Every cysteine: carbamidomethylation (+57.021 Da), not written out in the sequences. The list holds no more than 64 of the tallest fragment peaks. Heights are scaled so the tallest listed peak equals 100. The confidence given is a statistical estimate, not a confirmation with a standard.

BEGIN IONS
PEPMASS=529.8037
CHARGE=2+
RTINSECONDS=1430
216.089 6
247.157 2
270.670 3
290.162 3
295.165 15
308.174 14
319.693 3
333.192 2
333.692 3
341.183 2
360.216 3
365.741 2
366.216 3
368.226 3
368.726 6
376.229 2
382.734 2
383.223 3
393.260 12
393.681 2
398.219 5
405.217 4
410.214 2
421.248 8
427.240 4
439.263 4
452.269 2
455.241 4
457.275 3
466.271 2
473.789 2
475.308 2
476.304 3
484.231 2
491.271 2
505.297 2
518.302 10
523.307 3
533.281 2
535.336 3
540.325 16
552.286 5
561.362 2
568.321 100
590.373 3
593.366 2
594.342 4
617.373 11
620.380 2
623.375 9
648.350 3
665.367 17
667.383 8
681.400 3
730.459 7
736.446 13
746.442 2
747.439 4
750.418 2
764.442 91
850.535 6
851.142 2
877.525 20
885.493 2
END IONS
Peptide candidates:
- LGHLFPVLY: very strong, 98%
Modifications: none | Formula: C54H79N11O11 | Theoretical neutral mass: 1057.5961 Da | Share of listed intensity explained: 66% | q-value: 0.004 | Protein: Glycine dehydrogenase (decarboxylating) (gcvP, B2UNH4) | Residues: 779-787 | Organism: Akkermansia muciniphila | Cleavage: one end was not made by the enzyme
Fragment annotation: 295.17 = y2 +LY, 308.17 = b3 +LGH, 421.25 = b4 +L, 568.32 = b5 +F, 665.37 = b6 +P, 333.19 = b6^2, 764.44 = b7 +V, 877.53 = b8 +L, 439.26 = b8^2, 290.16 = b3-H2O, 746.44 = b7-H2O, 393.26 = a4, 540.33 = a5, 736.45 = a7, 398.22 = internal HLF, 455.24 = internal GHLF, 457.28 = internal LFPV

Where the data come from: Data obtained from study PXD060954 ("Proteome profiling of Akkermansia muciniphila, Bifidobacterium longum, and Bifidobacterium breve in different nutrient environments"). Source species: Akkermansia muciniphila ATCC BAA-835. The study asks how glycans shape growth and protein expression of Akkermansia muciniphila, Bifidobacterium breve and Bifidobacterium longum in monoculture and pairwise co-culture. Cultures were grown anaerobically for 24 h in BHI base medium alone or with glucose + N-acetylglucosamine, mucin or arabinoxylan, with three biological replicates each, and analysed by label-free proteomics. The proteins were cleaved with trypsin. Run on timsTOF Pro.